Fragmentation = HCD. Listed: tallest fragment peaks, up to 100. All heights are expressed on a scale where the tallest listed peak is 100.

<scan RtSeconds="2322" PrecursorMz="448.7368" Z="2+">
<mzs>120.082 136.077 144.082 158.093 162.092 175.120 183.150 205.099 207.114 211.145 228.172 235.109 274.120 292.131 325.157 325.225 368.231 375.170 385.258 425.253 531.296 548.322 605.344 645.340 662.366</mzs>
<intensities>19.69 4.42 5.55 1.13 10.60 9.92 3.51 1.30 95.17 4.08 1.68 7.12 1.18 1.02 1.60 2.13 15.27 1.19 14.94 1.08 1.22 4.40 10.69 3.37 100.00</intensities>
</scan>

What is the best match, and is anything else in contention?
SFGGYPLR
How sure: 99%

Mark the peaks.
- 120.082: imm F
- 136.077: imm Y
- 158.093: y1-17
- 175.120: y1
- 183.150: int(PL-28)
- 205.099: int(FG)
- 207.114: a2
- 211.145: int(PL)
- 235.109: b2
- 274.120: b3-18
- 292.131: b3
- 368.231: y3-17
- 375.170: int(GGYP)
- 385.258: y3
- 531.296: y4-17
- 548.322: y4
- 605.344: y5
- 645.340: y6-17
- 662.366: y6

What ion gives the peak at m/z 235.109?
The peak at m/z 235.109 is b2: the first 2 residues (SF), charge 1+.

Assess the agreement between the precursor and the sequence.
By calculation the m/z is 448.7349, which means an error of +4.3 ppm.

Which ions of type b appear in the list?
b2 and b3.

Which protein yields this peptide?
Alkaline phosphatase, placental type (ALPP, P05187), residues 385 to 392; it is shared, with other genes numbering 1.